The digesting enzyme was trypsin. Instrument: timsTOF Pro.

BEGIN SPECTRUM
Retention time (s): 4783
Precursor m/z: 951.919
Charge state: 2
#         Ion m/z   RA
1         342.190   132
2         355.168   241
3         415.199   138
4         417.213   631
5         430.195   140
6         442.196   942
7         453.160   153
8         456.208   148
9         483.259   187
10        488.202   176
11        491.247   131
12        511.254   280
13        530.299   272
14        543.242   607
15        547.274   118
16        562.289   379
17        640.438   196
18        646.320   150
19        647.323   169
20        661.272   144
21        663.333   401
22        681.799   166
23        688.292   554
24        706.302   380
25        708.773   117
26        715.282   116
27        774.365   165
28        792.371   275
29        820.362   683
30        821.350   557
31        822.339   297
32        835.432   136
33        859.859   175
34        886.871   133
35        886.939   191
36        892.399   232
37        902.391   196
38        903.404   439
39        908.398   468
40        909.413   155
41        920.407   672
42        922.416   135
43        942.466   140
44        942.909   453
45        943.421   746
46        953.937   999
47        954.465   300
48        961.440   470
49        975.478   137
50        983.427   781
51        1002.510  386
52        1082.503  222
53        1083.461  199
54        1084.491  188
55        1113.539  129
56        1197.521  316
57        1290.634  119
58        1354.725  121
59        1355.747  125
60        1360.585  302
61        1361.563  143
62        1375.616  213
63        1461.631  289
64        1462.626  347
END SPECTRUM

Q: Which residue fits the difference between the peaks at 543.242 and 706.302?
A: The gap comes to 163.060. The residue that fits is tyrosine (Y), residue mass 163.063.

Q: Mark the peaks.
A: 483.26 = y_4 | 646.32 = y_5 | 820.36 = y_6 | 983.43 = y_7 | 1082.50 = y_8 | 1197.52 = y_9 | 1360.59 = y_10 | 1461.63 = y_11 | 859.86 = y_13 2+ | 908.40 = y_14 2+ | 442.20 = b_4 | 543.24 = b_5 | 706.30 = b_6 | 920.41 = b_8 | 1083.46 = b_9 | 688.29 = b_6-H2O | 902.39 = b_8-H2O | 892.40 = a_8 | 942.91 = parent-H2O 2+ | 456.21 = int(PQET) | 1462.63 = y_11 isotope

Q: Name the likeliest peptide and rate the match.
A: SPQETYDVYC(pam)YVDHL
Probability: 0.99

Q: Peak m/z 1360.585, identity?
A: mz=1360.585; ion=y_10; description=the last 10 residues (YDVYCYVDHL), charge 1+

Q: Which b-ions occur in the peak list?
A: b4, b5, b6, b8 and b9.